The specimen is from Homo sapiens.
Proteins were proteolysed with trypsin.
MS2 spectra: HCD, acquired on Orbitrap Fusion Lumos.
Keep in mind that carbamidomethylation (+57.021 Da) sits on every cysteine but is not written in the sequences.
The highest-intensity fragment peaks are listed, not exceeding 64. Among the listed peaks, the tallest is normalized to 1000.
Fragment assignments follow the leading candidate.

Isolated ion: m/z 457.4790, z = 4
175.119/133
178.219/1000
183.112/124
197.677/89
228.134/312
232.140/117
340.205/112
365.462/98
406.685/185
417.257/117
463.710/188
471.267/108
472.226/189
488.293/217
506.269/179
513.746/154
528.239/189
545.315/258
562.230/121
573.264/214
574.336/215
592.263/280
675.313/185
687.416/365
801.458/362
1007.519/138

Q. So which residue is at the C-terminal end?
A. Arginine (R).

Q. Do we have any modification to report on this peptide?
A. Yes. To report: oxidation on M2 and a diglycine remnant of ubiquitin on K12.

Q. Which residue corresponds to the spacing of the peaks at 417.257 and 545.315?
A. The gap is 128.058, which matches glutamine (Q), residue mass 128.059.

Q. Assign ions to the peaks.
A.
* 175.119 = y1 +R
* 417.257 = y2 +K[GG]
* 545.315 = y3 +Q
* 562.230 = b4
* 675.313 = b5 +L
* 406.685 = b6²⁺ +H
* 463.710 = b7²⁺ +N
* 592.263 = b9²⁺ +QE

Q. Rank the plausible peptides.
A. RM[Oxidation]EELHNQEVQK[GG]R (99%)

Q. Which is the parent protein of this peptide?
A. Non-POU domain-containing octamer-binding protein (NONO, Q15233), residues 325 to 337.

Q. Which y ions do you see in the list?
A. y1, y2 and y3.

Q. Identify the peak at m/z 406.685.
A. At m/z 406.685 the ion is b6²⁺, which denotes the first 6 residues (RMEELH), charge 2+.